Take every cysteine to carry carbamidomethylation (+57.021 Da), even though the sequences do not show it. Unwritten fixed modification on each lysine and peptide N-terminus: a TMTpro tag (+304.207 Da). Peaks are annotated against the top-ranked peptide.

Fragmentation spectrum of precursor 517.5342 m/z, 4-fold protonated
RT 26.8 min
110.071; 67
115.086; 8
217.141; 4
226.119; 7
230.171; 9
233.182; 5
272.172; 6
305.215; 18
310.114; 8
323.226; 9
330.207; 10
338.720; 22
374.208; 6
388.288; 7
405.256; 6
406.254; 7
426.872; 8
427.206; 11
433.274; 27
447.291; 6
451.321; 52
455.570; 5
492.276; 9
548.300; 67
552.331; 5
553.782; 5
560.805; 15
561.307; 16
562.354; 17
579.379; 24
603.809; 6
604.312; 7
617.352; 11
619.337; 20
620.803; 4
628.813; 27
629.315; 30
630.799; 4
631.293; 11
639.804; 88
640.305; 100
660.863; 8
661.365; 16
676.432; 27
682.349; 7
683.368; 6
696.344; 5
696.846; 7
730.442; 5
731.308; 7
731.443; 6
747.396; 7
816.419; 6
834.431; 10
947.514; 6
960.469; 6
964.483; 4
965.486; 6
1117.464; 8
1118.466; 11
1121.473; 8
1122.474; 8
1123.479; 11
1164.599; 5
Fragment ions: immonium H (110.071); int PQ (226.119); intact tag (305.215); y3-NH3++ (330.207); y3++ (338.720); y7+++ (374.208); b1 (433.274); y1 (451.321); y6++ (492.276); b2 (548.300); y7++ (560.805); y7++ 13C (561.307); y2-NH3 (562.354); y2 (579.379); y8++ (617.352); b3 (619.337); b9-H2O++ (630.799); b9-NH3++ (631.293); b9++ (639.804); b9++ 13C (640.305); y9++ (660.863); y3 (676.432); b10++ (696.344); b10++ 13C (696.846); b4 (747.396); b5-H2O (816.419); b5 (834.431); b6 (947.514)
First choice: QDAQSLHGDIPQK with a sodium ion in place of a proton (+21.982 Da) (unlocalised)
Probability: 0.90
Source protein: Nucleolar RNA helicase 2 (DDX21, Q9NR30) | Measured neutral mass: 2066.108 Da

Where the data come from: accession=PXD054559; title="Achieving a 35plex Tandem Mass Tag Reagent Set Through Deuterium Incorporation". Species of origin: Homo sapiens. Recorded for this sample: material: cells. Proteolysis: trypsin. Fragmentation was carried out by HCD.